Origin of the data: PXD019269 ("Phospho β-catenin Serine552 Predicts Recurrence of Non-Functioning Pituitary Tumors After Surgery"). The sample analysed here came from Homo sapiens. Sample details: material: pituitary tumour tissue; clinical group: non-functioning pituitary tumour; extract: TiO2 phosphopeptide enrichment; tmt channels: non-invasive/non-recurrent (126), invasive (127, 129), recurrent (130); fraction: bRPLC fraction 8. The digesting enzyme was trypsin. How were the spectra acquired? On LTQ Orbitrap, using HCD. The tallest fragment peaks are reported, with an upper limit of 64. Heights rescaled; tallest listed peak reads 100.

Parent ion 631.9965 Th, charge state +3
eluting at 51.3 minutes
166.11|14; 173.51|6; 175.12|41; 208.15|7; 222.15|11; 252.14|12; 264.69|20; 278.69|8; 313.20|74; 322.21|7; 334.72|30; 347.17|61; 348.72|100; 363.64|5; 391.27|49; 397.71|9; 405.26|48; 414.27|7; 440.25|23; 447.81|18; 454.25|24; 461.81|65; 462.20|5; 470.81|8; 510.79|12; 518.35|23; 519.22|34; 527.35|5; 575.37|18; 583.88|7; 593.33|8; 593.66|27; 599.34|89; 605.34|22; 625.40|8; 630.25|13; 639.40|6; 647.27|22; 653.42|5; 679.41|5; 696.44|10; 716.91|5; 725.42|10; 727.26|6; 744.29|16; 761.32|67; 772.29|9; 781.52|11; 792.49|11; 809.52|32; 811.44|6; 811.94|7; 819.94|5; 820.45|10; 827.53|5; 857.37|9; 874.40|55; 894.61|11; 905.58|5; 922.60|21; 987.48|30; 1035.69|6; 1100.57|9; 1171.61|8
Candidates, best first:
  [+229.1629]-RGIS[+79.9663]ALLLNQGDGDR, 99%
Matched intensity: 72%
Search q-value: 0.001
Protein's organism: Homo sapiens
Ions assigned: 175.12 = y(1) | 222.15 = b(2)^2+ | 278.69 = b(3)^2+ | 313.20 = b(4)-98^2+ | 347.17 = y(3) | 348.72 = b(5)-98^2+ | 397.71 = b(5)^2+ | 405.26 = b(6)-98^2+ | 454.25 = b(6)^2+ | 461.81 = b(7)-98^2+ | 462.20 = y(4) | 510.79 = b(7)^2+ | 518.35 = b(8)-98^2+ | 519.22 = y(5) | 575.37 = b(9)-98^2+ | 599.34 = p-98^3+ | 625.40 = b(4)-98 | 630.25 = y(6)-17 | 639.40 = b(10)-98^2+ | 647.27 = y(6) | 696.44 = b(5)-98 | 725.42 = b(12)-98^2+ | 744.29 = y(7)-17 | 761.32 = y(7) | 809.52 = b(6)-98 | 857.37 = y(8)-17 | 874.40 = y(8) | 922.60 = b(7)-98 | 987.48 = y(9) | 1035.69 = b(8)-98 | 1100.57 = y(10) | 1171.61 = y(11)